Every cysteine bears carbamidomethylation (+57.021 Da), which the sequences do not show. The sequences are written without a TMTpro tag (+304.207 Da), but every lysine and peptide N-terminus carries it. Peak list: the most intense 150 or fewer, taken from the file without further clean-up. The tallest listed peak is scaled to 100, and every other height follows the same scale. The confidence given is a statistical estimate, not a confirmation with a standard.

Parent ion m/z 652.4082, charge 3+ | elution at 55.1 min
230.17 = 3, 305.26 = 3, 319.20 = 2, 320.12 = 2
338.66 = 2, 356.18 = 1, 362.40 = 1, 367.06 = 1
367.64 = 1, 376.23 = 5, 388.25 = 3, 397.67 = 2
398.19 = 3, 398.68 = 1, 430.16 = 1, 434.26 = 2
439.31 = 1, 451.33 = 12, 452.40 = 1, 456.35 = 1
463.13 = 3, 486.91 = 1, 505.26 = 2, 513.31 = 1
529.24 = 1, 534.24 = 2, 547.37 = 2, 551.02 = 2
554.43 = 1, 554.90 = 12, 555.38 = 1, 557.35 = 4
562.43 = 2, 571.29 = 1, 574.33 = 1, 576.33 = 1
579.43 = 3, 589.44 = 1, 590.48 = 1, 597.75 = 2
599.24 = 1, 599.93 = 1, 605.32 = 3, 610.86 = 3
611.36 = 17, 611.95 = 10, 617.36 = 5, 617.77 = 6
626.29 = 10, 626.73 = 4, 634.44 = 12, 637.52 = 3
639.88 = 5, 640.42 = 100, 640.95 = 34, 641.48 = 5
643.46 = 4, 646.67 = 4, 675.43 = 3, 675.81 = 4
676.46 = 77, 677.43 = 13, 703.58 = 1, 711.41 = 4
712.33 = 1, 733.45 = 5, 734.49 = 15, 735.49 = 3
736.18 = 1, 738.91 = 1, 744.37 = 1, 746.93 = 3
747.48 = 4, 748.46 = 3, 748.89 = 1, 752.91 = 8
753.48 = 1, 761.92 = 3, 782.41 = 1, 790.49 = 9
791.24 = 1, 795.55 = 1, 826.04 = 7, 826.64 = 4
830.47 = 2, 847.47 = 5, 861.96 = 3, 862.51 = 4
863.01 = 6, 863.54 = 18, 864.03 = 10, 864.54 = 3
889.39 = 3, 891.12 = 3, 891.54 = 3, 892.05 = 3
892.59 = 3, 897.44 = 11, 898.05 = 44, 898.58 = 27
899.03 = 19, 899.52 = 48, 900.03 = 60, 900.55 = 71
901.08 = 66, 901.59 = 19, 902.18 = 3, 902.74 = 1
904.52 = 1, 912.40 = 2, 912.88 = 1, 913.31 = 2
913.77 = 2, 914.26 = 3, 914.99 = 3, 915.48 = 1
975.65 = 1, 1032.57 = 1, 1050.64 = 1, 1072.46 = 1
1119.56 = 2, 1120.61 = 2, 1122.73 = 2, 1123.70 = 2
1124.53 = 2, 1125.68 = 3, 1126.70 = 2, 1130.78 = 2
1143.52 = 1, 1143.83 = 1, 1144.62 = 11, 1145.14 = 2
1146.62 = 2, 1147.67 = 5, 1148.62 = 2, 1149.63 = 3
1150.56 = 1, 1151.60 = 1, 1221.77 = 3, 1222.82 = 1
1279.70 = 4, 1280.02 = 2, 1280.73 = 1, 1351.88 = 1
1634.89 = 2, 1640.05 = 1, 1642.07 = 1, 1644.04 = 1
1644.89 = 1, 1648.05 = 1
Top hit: ASAAELKPQK
Estimated probability: 99%
Calculated monoisotopic mass: 1954.2033 Da
Matched intensity: 30%
Bonds covered: 9 of 9
Observed mass: 1954.203 Da
Annotation:
- 451.33: y(1) +K
- 579.43: y(2) +Q
- 676.46: y(3) +P
- 554.90: y(4) 2+ +K
- 1221.77: y(5) +L
- 611.36: y(5) 2+
- 711.41: y(7) 2+ +AE
- 746.93: y(8) 2+ +A
- 790.49: y(9) 2+ +S
- 376.23: b(1) +A
- 534.24: b(3) +SA
- 605.32: b(4) +A
- 734.49: b(5) +E
- 847.47: b(6) +L
- 1279.70: b(7) +K
- 640.42: b(7) 2+
- 752.91: b(9) 2+ +PQ
- 452.40: y(1) isotope
- 677.43: y(3) isotope
- 735.49: b(5) isotope
- 1222.82: y(5) isotope

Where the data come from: The material is from Streptomyces formicae. Sample details: material: whole-cell biomass; medium: SFM agar; time: 5 days growth. The proteins had been digested by trypsin. For these measurements the instrument was Orbitrap Eclipse and fragmentation was done by CID. The fragment scans are low resolution (about ±0.5 m/z).